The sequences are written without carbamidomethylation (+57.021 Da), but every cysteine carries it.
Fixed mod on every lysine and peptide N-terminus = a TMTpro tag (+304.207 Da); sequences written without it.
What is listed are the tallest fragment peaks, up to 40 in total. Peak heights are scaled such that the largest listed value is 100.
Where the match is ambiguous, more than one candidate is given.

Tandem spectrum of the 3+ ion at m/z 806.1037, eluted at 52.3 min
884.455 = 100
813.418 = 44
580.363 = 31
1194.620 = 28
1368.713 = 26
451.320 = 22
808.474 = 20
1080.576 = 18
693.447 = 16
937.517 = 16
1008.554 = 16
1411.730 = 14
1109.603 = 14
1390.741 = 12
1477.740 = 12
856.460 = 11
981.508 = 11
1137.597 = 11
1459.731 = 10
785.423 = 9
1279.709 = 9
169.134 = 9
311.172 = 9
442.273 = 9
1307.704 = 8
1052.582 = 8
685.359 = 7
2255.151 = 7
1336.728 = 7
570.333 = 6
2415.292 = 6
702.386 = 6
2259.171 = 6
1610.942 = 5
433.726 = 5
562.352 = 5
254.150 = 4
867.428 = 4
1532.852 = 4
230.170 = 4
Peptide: HQDQAPVGGLTAEDIEK (confidence 99%)
Monoisotopic mass: 2415.2891 Da
Explained intensity: 81%
Backbone bonds with an ion: 16 of 16
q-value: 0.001
Protein: Atypical kinase COQ8A, mitochondrial (Coq8a, Q5BJQ0)
Taxon: Rattus norvegicus
Cleavage: one end was not made by the enzyme
Residues the ladder does not order: none
Fragment assignments: 254.150 int(PVG), 311.172 int(PVGG), 433.726 b5-18^2, 442.273 b1, 451.320 y1, 562.352 y2-18, 570.333 b2, 580.363 y2, 685.359 b3, 693.447 y3, 785.423 a4, 808.474 y4, 813.418 b4, 856.460 a5, 867.428 b5-17, 884.455 b5, 937.517 y5, 981.508 b6, 1008.554 y6, 1052.582 a7, 1080.576 b7, 1109.603 y7, 1137.597 b8, 1194.620 b9, 1279.709 y9, 1307.704 b10, 1336.728 y10, 1390.741 b11-18, 1532.852 y12

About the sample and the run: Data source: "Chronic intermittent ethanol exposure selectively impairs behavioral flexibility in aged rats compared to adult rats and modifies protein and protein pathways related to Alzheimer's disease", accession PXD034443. The material is from Rattus norvegicus. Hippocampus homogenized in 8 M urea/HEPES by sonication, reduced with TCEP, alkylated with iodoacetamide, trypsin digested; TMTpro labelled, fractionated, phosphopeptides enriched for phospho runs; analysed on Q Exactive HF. Experimental condition: material: hippocampus; time: young adult (8 weeks old at start); tmt mix: ethanol gavage and water gavage rats; fraction: 14. The digesting enzyme was trypsin. Instrument = Q Exactive HF.